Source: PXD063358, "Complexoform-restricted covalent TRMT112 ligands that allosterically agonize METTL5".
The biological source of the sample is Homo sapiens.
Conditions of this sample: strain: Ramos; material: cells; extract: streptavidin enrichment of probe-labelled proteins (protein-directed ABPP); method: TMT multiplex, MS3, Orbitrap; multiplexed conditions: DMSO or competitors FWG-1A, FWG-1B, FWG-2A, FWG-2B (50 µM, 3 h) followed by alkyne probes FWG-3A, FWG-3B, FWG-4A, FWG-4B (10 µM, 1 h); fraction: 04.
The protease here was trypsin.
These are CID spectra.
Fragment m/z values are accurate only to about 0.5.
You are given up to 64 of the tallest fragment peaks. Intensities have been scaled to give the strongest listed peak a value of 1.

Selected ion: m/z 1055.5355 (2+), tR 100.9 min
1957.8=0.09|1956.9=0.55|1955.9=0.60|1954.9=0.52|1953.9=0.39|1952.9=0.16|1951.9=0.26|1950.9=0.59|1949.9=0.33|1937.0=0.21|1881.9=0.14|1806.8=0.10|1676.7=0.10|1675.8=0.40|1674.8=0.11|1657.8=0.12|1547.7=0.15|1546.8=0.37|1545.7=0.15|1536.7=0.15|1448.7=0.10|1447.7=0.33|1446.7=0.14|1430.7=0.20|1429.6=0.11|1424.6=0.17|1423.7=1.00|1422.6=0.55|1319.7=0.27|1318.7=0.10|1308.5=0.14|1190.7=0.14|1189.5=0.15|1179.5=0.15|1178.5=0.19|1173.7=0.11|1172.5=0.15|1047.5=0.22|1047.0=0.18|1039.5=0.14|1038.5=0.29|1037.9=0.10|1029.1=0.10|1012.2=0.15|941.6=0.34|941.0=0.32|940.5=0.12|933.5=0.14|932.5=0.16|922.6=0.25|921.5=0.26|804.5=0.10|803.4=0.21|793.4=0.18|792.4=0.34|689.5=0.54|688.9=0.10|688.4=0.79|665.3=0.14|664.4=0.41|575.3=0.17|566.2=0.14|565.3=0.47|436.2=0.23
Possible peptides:
- (tmtpro)-MEVQEQEEDISSLIR	very strong
Modifications: a TMTpro tag on the N-terminus; Elemental formula: C82[13C]7H149N21[15N]2O33S; Calculated monoisotopic mass: 2109.0584 Da; Error: -0.9 ppm; Bonds covered: 9 of 14; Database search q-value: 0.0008; Species: Homo sapiens; Neutral mass: 2109.056 Da
Fragment ions:
y5 575.3
y6 688.4
y7 803.4
y8 932.5
y10 1189.5
y11 1318.7
y12 1446.7
y13 1545.7
y14 1674.8
b1 436.2
b2 565.3
b3 664.4
b4 792.4
b5 921.5
b7 1178.5
b9 1422.6
y10-NH3 1172.5
y12-NH3 1429.6
y14-NH3 1657.8
parent-NH3++ 1047.5
b2 13C 566.2
b3 13C 665.3
b4 13C 793.4
y7 13C 804.5
b7 13C 1179.5
y10 13C 1190.7